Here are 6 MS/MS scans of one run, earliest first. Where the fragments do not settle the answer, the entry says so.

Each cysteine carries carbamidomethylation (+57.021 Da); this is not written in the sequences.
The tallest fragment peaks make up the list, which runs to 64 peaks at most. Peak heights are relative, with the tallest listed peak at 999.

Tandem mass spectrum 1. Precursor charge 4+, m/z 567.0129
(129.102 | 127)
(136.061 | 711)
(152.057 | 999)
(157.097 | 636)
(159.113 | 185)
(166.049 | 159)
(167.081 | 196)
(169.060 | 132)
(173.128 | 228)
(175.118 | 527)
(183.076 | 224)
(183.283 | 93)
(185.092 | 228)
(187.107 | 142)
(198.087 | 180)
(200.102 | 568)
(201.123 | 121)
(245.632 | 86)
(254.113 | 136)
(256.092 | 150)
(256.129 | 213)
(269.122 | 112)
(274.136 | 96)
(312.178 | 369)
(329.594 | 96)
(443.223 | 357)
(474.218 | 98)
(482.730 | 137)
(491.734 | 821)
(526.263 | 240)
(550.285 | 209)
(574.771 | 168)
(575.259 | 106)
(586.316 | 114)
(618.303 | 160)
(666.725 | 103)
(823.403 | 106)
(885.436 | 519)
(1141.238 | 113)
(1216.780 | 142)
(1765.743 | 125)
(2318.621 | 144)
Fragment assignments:
mz,ion
175.118,y1
183.076,b2-NH3
200.102,b2
256.129,internal SAP
269.122,b3-H2O
312.178,y2
443.223,y7(2+)
526.263,y9-H3PO4(2+)
550.285,y4
575.259,y9(2+)
586.316,b6
618.303,y11-H3PO4(2+)
885.436,y7
Hits:
1. AQSVSLEGSAPSPS(+79.97)PTHTHHR as its M+2 isotope 85%
2. none of these 15%
Share of listed intensity explained: 36%
Bond coverage: 7 of 20
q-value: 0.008
Neutral mass: 2264.022 Da (M+2 peak)

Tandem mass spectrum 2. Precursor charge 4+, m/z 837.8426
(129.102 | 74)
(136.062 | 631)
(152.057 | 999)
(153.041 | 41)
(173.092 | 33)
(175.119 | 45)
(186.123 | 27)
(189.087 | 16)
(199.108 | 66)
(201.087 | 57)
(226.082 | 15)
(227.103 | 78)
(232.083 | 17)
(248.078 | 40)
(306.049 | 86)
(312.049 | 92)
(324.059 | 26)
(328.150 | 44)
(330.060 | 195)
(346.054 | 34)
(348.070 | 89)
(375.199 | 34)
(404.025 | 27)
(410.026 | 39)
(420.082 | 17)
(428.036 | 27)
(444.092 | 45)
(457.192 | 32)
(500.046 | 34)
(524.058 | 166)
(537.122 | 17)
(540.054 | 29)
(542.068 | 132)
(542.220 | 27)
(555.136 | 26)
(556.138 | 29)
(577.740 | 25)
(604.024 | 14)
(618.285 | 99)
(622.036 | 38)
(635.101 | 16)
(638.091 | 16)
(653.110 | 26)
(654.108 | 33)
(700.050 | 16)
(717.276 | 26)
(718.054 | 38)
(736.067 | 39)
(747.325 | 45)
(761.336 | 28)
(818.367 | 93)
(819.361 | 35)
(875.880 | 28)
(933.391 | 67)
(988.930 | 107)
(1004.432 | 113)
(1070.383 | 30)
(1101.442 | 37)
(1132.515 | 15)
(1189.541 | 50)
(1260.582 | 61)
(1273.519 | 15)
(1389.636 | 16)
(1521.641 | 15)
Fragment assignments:
mz,ion
175.119,y1
189.087,b2
375.199,y3
618.285,y6
747.325,y7
818.367,y8
875.880,y17(2+)
933.391,y9
988.930,y19(2+)
1004.432,y10
1070.383,b9
1101.442,b10-H3PO4
1132.515,y11
1189.541,y12
1260.582,y13
1273.519,b12-H3PO4
1389.636,y14
Hits:
1. STS(+79.97)DNREEAEATPETEMEAGKADAEGGEAER as its M+1 isotope 80%
2. S(+79.97)TSDNREEAEATPETEMEAGKADAEGGEAER as its M+1 isotope 10%
These differ only in where the modification sits.
Neutral mass: 3347.341 Da (M+1 peak)

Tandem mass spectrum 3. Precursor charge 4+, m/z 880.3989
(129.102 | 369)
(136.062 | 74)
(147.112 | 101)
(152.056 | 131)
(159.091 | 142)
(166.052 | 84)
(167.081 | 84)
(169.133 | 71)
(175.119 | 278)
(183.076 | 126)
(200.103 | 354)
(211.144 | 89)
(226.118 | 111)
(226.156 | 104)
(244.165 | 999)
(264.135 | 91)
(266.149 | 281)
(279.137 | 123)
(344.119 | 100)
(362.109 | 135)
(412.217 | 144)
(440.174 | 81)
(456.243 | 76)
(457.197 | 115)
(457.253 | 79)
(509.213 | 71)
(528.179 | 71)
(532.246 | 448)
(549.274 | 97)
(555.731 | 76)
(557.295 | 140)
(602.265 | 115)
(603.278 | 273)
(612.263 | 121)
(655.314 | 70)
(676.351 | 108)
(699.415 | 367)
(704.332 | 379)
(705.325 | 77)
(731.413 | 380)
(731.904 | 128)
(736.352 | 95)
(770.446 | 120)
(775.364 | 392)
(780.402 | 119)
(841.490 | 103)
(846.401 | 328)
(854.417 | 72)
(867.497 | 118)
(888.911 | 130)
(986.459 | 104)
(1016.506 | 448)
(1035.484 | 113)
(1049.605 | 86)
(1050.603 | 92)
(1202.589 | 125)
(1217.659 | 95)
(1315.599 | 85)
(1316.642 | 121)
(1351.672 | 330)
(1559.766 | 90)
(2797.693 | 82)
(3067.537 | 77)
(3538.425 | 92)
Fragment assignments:
mz,ion
129.102,b2(2+)
159.091,Imm-W
175.119,y1
362.109,internal PPS(+79.97)
412.217,b4-NH3
532.246,y6
603.278,y7
676.351,b14-H3PO4(2+)
704.332,y8
705.325,y15-NH3(2+)
775.364,y9
846.401,y10
854.417,y18(2+)
888.911,y19-H3PO4(2+)
1016.506,y12
1202.589,y13
1351.672,b14-H3PO4
Hits:
1. KKGDGVLDS(+79.97)PDSGLPPS(+79.97)PSPSHWGLAATAGGGGER as its M+1 isotope 60%
2. KKGDGVLDSPDS(+79.97)GLPPS(+79.97)PSPSHWGLAATAGGGGER as its M+1 isotope 10%
3. KKGDGVLDS(+79.97)PDSGLPPSPS(+79.97)PSHWGLAATAGGGGER as its M+1 isotope 10%
4. none of these 20%
These differ only in where the modification sits.
Neutral mass: 3517.566 Da (M+1 peak)

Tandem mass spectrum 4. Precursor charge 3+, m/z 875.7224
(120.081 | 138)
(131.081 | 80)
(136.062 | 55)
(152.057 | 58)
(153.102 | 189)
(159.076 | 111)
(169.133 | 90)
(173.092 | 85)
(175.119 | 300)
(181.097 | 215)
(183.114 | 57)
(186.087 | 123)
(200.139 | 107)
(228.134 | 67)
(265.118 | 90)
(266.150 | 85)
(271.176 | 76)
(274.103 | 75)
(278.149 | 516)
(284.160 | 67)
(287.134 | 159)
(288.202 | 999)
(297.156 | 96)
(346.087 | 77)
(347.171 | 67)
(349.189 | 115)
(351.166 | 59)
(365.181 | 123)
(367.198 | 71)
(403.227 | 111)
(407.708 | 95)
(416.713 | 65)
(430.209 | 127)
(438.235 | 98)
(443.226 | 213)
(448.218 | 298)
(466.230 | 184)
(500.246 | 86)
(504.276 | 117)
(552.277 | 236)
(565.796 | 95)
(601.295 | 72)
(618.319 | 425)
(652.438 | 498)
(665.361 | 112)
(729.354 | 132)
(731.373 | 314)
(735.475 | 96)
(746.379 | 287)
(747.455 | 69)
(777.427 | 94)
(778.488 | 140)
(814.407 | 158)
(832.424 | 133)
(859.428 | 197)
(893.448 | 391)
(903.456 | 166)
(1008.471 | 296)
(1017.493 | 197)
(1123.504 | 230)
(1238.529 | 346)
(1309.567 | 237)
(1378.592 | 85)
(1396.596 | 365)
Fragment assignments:
mz,ion
120.081,Imm-F
131.081,internal SA-CO
159.076,internal SA
173.092,internal AT
175.119,y1
181.097,b2-H3PO4
186.087,internal AN
200.139,internal NL-CO
228.134,internal NL
266.150,internal PPA
271.176,y2-NH3
274.103,internal SAD
278.149,b3-H3PO4
287.134,internal TAN
288.202,y2
346.087,internal DDD
365.181,b4-H3PO4
367.198,internal TPPA
403.227,y3
438.235,internal PPATA
466.230,b5-H3PO4
504.276,y4
552.277,internal PPATAN
601.295,y5-NH3
618.319,y5
729.354,y6-NH3
731.373,b8-H3PO4
746.379,y6
832.424,b9-H3PO4
893.448,y7
903.456,b10-H3PO4
1008.471,y8
1017.493,b11-H3PO4
1123.504,y9
1238.529,y10
1309.567,y11
1378.592,y12-H2O
1396.596,y12
Hits:
1. T(+79.97)PPSTPPATANLSADDDFQNTDLR as its M+1 isotope 80%
2. TPPST(+79.97)PPATANLSADDDFQNTDLR as its M+1 isotope 5%
3. TPPS(+79.97)TPPATANLSADDDFQNTDLR as its M+1 isotope 5%
These differ only in where the modification sits.
Neutral mass: 2624.145 Da (M+1 peak)

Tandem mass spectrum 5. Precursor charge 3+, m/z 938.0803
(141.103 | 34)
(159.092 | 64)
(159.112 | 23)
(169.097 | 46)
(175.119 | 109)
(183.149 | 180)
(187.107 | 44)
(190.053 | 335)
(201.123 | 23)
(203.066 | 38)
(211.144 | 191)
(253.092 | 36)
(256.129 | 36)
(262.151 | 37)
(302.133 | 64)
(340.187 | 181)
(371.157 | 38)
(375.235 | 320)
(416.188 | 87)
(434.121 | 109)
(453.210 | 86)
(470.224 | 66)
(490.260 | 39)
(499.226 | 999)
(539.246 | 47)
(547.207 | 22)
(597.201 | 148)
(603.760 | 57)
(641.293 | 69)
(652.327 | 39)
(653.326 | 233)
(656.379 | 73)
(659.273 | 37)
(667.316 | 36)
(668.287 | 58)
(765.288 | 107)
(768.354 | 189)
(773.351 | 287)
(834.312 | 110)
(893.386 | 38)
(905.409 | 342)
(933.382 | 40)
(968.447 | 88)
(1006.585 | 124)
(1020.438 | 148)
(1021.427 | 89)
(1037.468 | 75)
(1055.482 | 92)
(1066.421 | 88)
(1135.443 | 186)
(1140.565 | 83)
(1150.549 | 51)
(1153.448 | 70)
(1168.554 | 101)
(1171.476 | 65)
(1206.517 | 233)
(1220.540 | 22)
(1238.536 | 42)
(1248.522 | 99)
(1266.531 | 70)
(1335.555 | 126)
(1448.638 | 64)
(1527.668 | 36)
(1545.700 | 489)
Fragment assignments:
mz,ion
141.103,internal PA-CO
159.092,Imm-W
159.112,internal SV-CO
169.097,internal PA
175.119,y1
183.149,internal IP-CO
187.107,internal SV
201.123,internal SI
203.066,internal DS
211.144,internal IP
253.092,internal DH
256.129,internal PAS
262.151,y2
302.133,internal SVD
340.187,internal PLE
375.235,y3
416.188,b4
453.210,y7(2+)
470.224,internal PASVD
490.260,y4
499.226,b5-H3PO4
597.201,b5
603.760,y9(2+)
641.293,internal PLEWD
653.326,y5
659.273,y10-H2O(2+)
667.316,b7-H3PO4
668.287,y10(2+)
765.288,b7
768.354,y6
773.351,y12(2+)
834.312,b8-H2O
905.409,y7
933.382,b9-H2O
968.447,b10-H3PO4
1020.438,y8
1055.482,b11-H3PO4
1066.421,b10
1135.443,b11-H2O
1153.448,b11
1168.554,b12-H3PO4
1206.517,y9
1238.536,a12
1248.522,b12-H2O
1266.531,b12
1335.555,y10
1448.638,y11
1527.668,y12-H2O
1545.700,y12
Hits:
1. SGRDT(+79.97)PASVDSIPLEWDHDYDLSR as its M+1 isotope 99%
Share of listed intensity explained: 84%
Bond coverage: 17 of 23
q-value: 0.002
Neutral mass: 2811.219 Da (M+1 peak)

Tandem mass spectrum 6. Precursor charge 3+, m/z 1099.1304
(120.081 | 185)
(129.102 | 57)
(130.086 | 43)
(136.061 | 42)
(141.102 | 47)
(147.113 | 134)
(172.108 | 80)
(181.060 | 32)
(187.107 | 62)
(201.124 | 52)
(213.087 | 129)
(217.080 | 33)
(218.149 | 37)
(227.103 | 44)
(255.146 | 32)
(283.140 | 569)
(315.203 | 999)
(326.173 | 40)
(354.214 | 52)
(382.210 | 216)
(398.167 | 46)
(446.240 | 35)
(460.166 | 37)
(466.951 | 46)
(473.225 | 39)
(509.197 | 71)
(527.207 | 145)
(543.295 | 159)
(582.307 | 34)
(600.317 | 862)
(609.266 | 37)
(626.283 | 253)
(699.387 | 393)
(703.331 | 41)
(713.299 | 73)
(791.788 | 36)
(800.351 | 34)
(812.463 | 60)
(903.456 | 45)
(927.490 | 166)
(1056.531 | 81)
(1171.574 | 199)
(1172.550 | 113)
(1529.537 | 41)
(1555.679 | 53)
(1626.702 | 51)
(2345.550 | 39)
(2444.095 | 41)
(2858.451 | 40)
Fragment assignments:
mz,ion
120.081,Imm-F
129.102,y1-H2O
130.086,y1-NH3
147.113,y1
187.107,internal VS
201.124,y2-NH3
217.080,a2
218.149,y2
315.203,y3
446.240,y4
543.295,y5
600.317,y6
699.387,y7
812.463,y8
927.490,y9
1056.531,y10
1171.574,y11
1555.679,y15-H2O
1626.702,y16-H2O
Hits:
1. EDP(+15.99)GQVSSFFNS(+79.97)EEAESGEDEDIVGPMPAK as its M+2 isotope 85%
2. none of these 15%
Share of listed intensity explained: 59%
Bond coverage: 11 of 29
Neutral mass: 3294.369 Da (M+2 peak)

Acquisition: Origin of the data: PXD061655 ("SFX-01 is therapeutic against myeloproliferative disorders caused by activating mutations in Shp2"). The material is from Mus musculus. The study tests whether the sulforaphane complex SFX-01 inhibits hyperactive Shp2 in a Ptpn11 D61G mouse model of Noonan syndrome. For phosphoproteomics, CD11b+ myeloid bone marrow cells from wild-type or Ptpn11 D61G heterozygous mice were treated with PBS or 10 µM SFX-01 for 2 h, and their phosphopeptides were profiled. Recorded for this sample: material: CD11b+ myeloid bone marrow cells; genotype: Ptpn11 D61G heterozygous; time: 2 h; medium: serum-free medium; extract: TiO2-enriched phosphopeptides. Digested with trypsin. Which instrument? Q Exactive.